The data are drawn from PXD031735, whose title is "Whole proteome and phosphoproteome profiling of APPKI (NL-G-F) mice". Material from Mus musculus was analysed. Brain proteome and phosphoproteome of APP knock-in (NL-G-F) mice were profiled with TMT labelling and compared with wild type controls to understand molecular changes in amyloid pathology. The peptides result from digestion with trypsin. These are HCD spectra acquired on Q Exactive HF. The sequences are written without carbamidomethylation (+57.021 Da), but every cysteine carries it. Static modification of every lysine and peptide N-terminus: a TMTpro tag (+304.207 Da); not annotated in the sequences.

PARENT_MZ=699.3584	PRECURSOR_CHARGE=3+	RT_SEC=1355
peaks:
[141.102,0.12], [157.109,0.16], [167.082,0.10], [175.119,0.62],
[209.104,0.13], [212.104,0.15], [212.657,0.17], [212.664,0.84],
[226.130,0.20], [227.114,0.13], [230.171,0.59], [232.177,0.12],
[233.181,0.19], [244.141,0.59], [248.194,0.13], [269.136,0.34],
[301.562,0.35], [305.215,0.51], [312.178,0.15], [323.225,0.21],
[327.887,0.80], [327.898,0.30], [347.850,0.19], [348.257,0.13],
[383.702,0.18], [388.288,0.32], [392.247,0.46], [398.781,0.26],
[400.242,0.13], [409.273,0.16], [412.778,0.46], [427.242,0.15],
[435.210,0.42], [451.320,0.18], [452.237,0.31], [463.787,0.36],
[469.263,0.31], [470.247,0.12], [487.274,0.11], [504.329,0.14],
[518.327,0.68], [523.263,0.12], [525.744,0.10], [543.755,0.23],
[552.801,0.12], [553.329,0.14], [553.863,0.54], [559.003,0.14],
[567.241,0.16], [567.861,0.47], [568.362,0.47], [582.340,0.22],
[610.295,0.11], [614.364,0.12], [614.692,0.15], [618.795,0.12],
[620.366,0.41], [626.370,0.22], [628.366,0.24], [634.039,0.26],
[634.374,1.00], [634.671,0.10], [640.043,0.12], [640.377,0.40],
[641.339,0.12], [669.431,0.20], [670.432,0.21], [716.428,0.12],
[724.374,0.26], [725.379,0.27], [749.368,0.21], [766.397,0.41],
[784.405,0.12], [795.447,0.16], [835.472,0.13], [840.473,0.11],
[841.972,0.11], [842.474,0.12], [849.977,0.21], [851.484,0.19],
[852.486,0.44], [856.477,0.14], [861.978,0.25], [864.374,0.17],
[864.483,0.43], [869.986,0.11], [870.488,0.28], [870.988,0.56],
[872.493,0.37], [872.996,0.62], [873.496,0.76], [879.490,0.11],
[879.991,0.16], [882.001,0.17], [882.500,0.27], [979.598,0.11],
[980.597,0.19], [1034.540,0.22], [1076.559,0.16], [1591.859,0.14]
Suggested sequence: SKPNVPAES(+79.97)RS(+79.97)R
Confidence in the match: probable
PTMs: phosphorylation on S9 and phosphorylation on S11 | Chemical formula: C70[13C]14H146N22[15N]4O31P2 | Precursor error: +2.9 ppm | Backbone bonds with an ion: 6 of 11 | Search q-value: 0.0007 | Protein's organism: Mus musculus | Measured neutral mass: 2095.053 Da | Order not fixed by the main ion series: P3-N4, P6-E8, S9-S11
Ion assignments: b_4++ = 518.33, y_1+ = 175.12, y_2-H3PO4+ = 244.14, cleaved tag = 305.22, b_5++ isotope = 568.36, b_5++ = 567.86, b_1+ = 392.25, b_2++ = 412.78, y_7-H3PO4+ = 864.37, y_4-H3PO4+ = 567.24, y_1-H2O+ = 157.11, y_3-H3PO4+ = 400.24, b_8++ = 716.43